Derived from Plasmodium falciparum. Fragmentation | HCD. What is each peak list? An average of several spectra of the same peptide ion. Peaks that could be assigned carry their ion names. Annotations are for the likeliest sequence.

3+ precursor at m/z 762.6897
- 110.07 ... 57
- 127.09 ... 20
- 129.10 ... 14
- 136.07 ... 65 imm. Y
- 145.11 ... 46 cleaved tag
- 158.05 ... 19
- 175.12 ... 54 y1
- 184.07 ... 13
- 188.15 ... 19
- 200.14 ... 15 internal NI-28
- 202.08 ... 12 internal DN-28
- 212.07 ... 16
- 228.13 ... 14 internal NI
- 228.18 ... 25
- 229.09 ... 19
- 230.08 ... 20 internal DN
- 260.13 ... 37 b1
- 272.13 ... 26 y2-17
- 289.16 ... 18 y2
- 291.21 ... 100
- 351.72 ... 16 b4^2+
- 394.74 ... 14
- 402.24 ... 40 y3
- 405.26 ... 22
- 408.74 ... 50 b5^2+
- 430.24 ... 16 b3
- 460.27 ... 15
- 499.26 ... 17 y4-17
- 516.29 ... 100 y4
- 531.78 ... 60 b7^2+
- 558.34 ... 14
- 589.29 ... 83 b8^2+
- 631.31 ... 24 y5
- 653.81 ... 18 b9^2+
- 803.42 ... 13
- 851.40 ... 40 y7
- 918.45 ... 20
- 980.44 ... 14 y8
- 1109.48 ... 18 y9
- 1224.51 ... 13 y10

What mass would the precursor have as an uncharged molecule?
With 1.00728 as the proton mass, (m/z − 1.00728) × 3 = 2285.047 Da.

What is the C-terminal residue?
Arginine (R).

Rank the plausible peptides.
[iTRAQ4plex]-DGLK[iTRAQ4plex]NMDDEEGYDNINR
Chance of being right: 99%

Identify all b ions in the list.
b1, b3, b4, b5, b7, b8 and b9.

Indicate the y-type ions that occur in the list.
y1, y2, y3, y4, y5, y7, y8, y9 and y10.

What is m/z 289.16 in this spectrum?
m/z 289.16 is due to y2, that is, the last 2 residues (NR), charge 1+.